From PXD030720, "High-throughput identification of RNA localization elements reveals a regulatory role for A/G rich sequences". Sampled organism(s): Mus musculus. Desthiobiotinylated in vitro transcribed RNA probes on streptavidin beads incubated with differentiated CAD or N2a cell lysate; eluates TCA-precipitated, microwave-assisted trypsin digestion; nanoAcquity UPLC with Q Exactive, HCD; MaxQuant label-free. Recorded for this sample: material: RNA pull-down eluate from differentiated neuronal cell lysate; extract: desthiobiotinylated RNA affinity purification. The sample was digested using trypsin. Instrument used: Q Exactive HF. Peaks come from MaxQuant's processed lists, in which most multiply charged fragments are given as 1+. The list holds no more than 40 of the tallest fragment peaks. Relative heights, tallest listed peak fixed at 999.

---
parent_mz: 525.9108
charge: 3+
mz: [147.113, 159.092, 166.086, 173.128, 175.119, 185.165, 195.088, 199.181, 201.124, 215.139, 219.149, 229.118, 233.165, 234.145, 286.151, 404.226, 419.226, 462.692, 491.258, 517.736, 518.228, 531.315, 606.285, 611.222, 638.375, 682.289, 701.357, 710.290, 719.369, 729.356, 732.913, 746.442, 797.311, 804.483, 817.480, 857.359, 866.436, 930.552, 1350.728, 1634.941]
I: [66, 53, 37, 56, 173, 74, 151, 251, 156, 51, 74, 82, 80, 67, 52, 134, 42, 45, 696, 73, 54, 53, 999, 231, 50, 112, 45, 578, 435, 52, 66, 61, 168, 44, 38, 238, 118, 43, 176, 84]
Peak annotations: y1 = 175.119; y3 = 404.226; y4 = 491.258; y5 = 606.285; y6 = 719.369; y7 = 866.436; b2 = 195.088; b5 = 611.222; b6 = 710.290; b7 = 857.359; y2-NH3 = 286.151; y6-H2O = 701.357; LD-CO internal = 201.124; LD internal = 229.118; imm(W) = 159.092
Rank 1: GHWDDVFLDSTQR, 99%
Modifications: none | Calculated mass: 1574.7114 Da | Cleavages seen: 8 of 12 | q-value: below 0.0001 | Protein match: RNA polymerase II-associated protein 3 (Rpap3, Q9D706) | Residues: 403-415 | Measured neutral mass: 1574.711 Da | Stretches of unproven order: G1-H2, W3-D5, T11-Q12